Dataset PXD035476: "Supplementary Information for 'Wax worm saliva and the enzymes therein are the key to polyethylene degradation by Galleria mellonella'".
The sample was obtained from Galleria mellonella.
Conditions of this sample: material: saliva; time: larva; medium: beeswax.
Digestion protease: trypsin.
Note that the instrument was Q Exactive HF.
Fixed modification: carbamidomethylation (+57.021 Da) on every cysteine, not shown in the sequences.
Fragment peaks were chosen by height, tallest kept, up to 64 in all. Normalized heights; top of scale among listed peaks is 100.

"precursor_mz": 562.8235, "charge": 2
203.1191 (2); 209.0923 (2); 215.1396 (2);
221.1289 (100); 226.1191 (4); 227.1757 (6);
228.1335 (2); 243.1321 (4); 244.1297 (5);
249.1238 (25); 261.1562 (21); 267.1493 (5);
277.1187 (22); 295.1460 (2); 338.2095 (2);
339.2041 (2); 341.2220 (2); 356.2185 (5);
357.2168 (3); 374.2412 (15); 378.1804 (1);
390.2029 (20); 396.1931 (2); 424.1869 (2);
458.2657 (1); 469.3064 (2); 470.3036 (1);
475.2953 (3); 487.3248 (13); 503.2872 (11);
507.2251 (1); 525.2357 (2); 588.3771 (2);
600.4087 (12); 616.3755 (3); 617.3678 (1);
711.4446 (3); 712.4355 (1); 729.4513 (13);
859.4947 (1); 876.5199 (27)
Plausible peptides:
#1 TFFEILLNK: firm
Formula: C55H85N11O14; Precursor mass error: +4.2 ppm; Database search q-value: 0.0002
Interpreted peaks:
mz,ion
261.1562,y(2) +NK
374.2412,y(3) +L
487.3248,y(4) +L
600.4087,y(5) +I
729.4513,y(6) +E
876.5199,y(7) +F
249.1238,b(2) +TF
396.1931,b(3) +F
525.2357,b(4) +E
244.1297,y(2)-17
357.2168,y(3)-17
711.4446,y(6)-18
859.4947,y(7)-17
378.1804,b(3)-18
507.2251,b(4)-18
221.1289,a(2)
215.1396,EI-28 internal
227.1757,IL internal
228.1335,LN internal
243.1321,EI internal
267.1493,FF-28 internal
277.1187,FE internal
295.1460,FF internal
338.2095,EIL-18 internal
341.2220,LLN internal
356.2185,EIL internal
390.2029,FEI internal
424.1869,FFE internal
469.3064,EILL internal
503.2872,FEIL internal